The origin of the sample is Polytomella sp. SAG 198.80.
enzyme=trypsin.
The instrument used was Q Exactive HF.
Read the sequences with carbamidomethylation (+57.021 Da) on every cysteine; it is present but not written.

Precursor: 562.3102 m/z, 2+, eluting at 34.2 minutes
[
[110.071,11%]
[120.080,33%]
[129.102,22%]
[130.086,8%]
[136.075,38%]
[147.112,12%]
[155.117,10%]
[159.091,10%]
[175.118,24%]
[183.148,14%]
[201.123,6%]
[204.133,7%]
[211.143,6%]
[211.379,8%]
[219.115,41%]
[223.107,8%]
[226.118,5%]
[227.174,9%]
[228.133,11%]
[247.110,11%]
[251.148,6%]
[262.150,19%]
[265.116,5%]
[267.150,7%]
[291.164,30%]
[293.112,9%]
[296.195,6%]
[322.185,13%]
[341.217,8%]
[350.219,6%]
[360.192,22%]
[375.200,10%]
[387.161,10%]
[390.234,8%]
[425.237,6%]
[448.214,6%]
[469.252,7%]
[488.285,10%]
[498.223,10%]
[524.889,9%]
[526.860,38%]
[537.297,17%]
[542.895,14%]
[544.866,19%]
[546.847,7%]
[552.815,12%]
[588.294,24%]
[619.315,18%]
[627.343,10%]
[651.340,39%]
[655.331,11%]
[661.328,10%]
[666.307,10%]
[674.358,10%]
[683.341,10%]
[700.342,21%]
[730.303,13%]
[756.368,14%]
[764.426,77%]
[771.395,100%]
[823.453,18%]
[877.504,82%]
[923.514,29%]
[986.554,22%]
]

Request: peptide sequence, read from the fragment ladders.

The precursor at m/z 562.3102 with charge 2+ has a neutral mass of 1122.606 Da.

y series read C-terminus first; origin at water plus a proton (19.018):
y1 147.112: +128.094 = K
y2 204.133: +57.021 = G
y3 291.164: +87.031 = S
y4 390.234: +99.070 = V
y5 537.297: +147.063 = F
y6 651.340: +114.043 = N
y7 764.426: +113.086 = L/I
y8 877.504: +113.078 = L/I
Delta (MH+ - last y): 246.11 = a gap (could be M(+15.99) + V, in either order)

b ions, from the N-terminus, starting at a proton (1.007):
b2 247.110: +246.103 = a gap (could be M(+15.99) + V, in either order)
b3 360.192: +113.082 = L/I

Result: <gap 246.103>LLNFVSGK, incomplete where a mass is shown. I and L are not distinguished.

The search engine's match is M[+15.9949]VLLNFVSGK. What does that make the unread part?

M[+15.9949]V weighs 246.104, for the gap of 246.103.
Total: 1122.611 Da calculated, 1122.606 Da from the precursor.

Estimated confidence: 0.99
Ion assignments: y1 +K 147.11, y2 +G 204.13, y3 +S 291.16, y4 +V 390.23, y5 +F 537.30, y6 +N 651.34, y7 +L 764.43, y8 +L 877.50, b2 +M[+15.9949]V 247.11, b3 +L 360.19, y1-H2O 129.10, y1-NH3 130.09, b3-CH4SO 296.20, a2 219.12, internal LLN 341.22, internal LNF 375.20, internal NFVS 448.21, internal LLNF 488.29, imm F 120.08